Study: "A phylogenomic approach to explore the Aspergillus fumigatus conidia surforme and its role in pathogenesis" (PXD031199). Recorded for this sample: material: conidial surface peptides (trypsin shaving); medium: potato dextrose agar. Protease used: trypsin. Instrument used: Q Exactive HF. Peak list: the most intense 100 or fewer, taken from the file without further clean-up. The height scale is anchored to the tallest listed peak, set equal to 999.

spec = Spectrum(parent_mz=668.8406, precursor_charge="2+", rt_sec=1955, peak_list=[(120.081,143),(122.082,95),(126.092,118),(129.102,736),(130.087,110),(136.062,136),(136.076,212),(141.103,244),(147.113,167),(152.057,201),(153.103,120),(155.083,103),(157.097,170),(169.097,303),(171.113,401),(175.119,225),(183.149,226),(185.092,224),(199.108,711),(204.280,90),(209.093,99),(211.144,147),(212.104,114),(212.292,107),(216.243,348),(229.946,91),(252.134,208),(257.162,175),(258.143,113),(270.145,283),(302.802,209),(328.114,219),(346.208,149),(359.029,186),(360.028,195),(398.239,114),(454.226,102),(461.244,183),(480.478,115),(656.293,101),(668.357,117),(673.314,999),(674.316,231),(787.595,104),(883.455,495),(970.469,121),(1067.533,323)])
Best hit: TPPASPLPDDAQK [tentative, 60%]; else TPAPSPLPDDAQK [tentative, 40%]
Neutral mass: 1335.667 Da
Explained peaks (top candidate): 129.102 y1-H2O | 130.087 y1-NH3 | 147.113 y1 | 171.113 a2 | 199.108 b2 | 257.162 y2-H2O | 258.143 y2-NH3 | 328.114 internal PDD | 346.208 y3 | 454.226 b5 | 461.244 y4 | 656.293 y6-NH3 | 673.314 y6 | 674.316 y6 isotope | 883.455 y8 | 970.469 y9